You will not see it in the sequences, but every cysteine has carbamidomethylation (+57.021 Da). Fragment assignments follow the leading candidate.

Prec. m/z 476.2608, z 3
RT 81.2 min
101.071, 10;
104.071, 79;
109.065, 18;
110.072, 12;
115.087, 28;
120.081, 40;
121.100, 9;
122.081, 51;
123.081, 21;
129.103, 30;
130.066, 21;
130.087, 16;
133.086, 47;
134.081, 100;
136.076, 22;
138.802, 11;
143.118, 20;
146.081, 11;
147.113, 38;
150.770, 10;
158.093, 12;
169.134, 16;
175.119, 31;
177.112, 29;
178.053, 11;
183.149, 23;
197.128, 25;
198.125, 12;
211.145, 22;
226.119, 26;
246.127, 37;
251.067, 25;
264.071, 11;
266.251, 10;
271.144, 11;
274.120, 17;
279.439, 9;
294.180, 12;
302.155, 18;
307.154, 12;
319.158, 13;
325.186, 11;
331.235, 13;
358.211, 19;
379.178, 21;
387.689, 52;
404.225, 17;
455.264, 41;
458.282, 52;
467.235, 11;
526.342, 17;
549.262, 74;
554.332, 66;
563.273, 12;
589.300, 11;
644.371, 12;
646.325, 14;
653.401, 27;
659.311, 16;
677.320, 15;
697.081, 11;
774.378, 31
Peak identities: 175.119 (y1 +R) | 549.262 (y5) | 677.320 (y6 +Q) | 774.378 (y7 +P) | 387.689 (y7^2+) | 197.128 (b2 +VP) | 294.180 (b3 +P) | 554.332 (b5 +LF) | 653.401 (b6 +V) | 158.093 (y1-NH3) | 659.311 (y6-H2O) | 379.178 (y7-NH3^2+) | 169.134 (a2) | 325.186 (int(VPQ)) | 358.211 (int(PLF)) | 455.264 (int(PPLF)) | 101.071 (immonium Q) | 120.081 (immonium F)
Top candidate: VPPLFVPQGTSER
Probability: 99%
Modifications: none | Elemental formula: C65H103N17O19 | Theoretical neutral mass: 1425.7616 Da | Mass error: -0.7 ppm | Share of listed intensity explained: 34% | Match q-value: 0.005 | Source protein: Protein mono-ADP-ribosyltransferase PARP12 (PARP12, Q9H0J9) | Protein positions: 243-255 | Organism: Homo sapiens | Neutral mass: 1425.761 Da | Order taken from the database: V1-P2, L4-F5, G9-E12

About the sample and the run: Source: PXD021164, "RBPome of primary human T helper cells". The sample was obtained from Homo sapiens. Sample conditions: material: CD4+ T helper cells (TH0 culture); treatment: UV crosslinking; extract: oligo-dT RNA interactome capture eluate, RNase treated. Protein cleavage by trypsin. The peptide ions were fragmented by HCD; the mass spectrometer was Q Exactive HF.